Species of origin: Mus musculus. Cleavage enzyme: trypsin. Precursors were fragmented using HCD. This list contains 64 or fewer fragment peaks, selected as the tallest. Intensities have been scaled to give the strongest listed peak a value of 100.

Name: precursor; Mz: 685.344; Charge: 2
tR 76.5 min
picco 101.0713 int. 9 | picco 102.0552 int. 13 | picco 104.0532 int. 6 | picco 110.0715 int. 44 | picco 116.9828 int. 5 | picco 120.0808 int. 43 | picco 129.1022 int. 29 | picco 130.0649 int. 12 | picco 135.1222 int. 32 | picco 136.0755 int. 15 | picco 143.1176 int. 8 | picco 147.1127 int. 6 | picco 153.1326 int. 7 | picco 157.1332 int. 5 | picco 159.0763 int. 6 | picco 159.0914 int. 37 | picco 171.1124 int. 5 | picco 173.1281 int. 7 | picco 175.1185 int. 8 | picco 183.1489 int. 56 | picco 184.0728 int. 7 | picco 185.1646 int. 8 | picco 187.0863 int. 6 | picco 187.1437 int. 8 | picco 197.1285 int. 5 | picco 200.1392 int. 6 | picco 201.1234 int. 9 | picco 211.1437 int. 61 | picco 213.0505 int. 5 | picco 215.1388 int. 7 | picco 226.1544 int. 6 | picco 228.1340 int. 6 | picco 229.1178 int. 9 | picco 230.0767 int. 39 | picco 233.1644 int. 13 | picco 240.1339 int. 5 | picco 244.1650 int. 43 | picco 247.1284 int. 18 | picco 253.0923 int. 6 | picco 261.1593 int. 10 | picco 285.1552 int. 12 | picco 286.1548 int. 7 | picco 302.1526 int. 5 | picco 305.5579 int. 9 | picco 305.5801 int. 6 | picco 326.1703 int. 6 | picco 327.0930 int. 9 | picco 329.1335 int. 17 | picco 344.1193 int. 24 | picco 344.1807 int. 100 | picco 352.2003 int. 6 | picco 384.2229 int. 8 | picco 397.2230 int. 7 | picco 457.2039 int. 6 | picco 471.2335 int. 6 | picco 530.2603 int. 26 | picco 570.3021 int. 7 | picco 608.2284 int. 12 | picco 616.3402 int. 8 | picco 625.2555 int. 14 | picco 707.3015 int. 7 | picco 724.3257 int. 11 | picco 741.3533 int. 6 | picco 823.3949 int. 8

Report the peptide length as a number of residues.
Peptide length = 13 residues.

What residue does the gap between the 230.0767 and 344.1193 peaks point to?
The spacing of 114.0426 matches asparagine (N), whose residue mass is 114.0429.

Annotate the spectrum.
159.0914: immonium W, 213.0505: b(2)-NH3, 228.1340: LGG internal, 229.1178: y(2)-H2O, 230.0767: b(2), 247.1284: y(2), 285.1552: NLG internal, 326.1703: y(3)-H2O, 327.0930: b(3)-NH3, 344.1193: b(3), 344.1807: y(3), 397.2230: WPL internal, 457.2039: b(4), 530.2603: y(4), 625.2555: b(7)-NH3, 724.3257: b(8)-NH3, 741.3533: b(8), 823.3949: b(9)-NH3

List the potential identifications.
{"DNNLGGAVVWPLD": "99%"}

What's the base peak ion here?
m/z 344.1807: y(3), the last 3 residues (PLD), charge 1+.